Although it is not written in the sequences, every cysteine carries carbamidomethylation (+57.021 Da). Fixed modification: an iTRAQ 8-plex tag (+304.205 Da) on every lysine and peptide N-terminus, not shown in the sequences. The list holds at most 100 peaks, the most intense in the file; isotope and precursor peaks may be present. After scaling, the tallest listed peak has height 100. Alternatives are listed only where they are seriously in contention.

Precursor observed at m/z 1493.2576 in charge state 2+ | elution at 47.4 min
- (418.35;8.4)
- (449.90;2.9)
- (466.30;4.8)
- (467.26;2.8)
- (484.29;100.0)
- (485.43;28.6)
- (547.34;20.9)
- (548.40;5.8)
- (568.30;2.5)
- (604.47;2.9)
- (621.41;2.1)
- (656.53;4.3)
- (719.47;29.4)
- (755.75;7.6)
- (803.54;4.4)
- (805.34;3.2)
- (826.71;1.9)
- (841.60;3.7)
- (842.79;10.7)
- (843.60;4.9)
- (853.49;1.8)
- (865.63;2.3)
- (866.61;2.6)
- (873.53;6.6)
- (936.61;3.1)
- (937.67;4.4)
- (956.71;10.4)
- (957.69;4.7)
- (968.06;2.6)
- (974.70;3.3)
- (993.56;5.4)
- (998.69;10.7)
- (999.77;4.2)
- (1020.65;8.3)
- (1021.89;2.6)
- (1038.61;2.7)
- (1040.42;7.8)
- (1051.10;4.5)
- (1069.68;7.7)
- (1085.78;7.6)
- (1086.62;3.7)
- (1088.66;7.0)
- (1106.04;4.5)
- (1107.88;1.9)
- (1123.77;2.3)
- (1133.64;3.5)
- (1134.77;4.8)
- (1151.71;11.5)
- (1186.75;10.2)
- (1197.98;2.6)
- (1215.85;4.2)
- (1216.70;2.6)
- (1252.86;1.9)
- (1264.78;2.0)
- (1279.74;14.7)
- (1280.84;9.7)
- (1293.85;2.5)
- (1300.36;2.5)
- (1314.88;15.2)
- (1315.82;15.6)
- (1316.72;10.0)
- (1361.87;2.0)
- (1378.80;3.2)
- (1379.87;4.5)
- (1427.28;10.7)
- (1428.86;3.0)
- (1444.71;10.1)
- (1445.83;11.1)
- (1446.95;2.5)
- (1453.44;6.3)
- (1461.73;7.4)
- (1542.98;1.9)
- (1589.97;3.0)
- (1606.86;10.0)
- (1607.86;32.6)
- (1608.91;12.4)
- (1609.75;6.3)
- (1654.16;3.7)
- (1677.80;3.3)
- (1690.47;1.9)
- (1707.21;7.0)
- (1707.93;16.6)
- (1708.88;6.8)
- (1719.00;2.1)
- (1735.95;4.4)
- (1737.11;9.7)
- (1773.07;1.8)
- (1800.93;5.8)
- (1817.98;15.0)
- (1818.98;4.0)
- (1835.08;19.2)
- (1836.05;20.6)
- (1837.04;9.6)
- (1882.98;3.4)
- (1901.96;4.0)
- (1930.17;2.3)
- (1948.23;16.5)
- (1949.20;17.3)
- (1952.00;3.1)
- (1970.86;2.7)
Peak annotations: 484.29: y4 | 656.53: y6 | 998.69: y10 | 1085.78: y11 | 1186.75: y12 | 1315.82: y13 | 1444.71: y14 | 1607.86: y15 | 1835.08: y17 | 1948.23: y18 | 974.70: y18++ | 418.35: b1 | 547.34: b2 | 604.47: b3 | 719.47: b4 | 866.61: b5 | 937.67: b6 | 1038.61: b7 | 1151.71: b8 | 1279.74: b9 | 1378.80: b10 | 1589.97: y15-H2O | 1817.98: y17-NH3 | 1930.17: y18-H2O | 1020.65: b7-H2O | 1133.64: b8-H2O | 1361.87: b10-NH3 | 1882.98: b14-H2O | 1123.77: a8 | 485.43: y4 isotope | 548.40: b2 isotope | 999.77: y10 isotope | 1086.62: y11 isotope | 1280.84: b9 isotope | 1316.72: y13 isotope | 1445.83: y14 isotope | 1608.91: y15 isotope | 1818.98: y17-NH3 isotope | 1836.05: y17 isotope | 1949.20: y18 isotope
Best match: LEGDM(+15.99)ATIQVYEETSGVSVGDPVLR
Probability: 0.99
Also possible: none found
Mods: oxidation on M5 | Elemental formula: C121[13C]7H209N32[15N]O46S | Intensity explained: 63% | Bonds covered: 17 of 24 | Source protein: V-type proton ATPase catalytic subunit A (Atp6v1a, A0A1W2Q641) | Neutral mass: 2984.501 Da | Order not shown by the fragments: G16-V19, G20-D21, P22-R25

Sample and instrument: Sample species: Rattus rattus. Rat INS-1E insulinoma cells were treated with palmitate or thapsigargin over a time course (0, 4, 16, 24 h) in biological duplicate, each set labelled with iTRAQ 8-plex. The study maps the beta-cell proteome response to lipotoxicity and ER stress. The sample: material: INS-1E insulinoma cells; strain: INS-1E. enzyme=trypsin. Acquisition details: instrument LTQ Orbitrap Velos, fragmentation CID. Fragment tolerance: 0.5 m/z.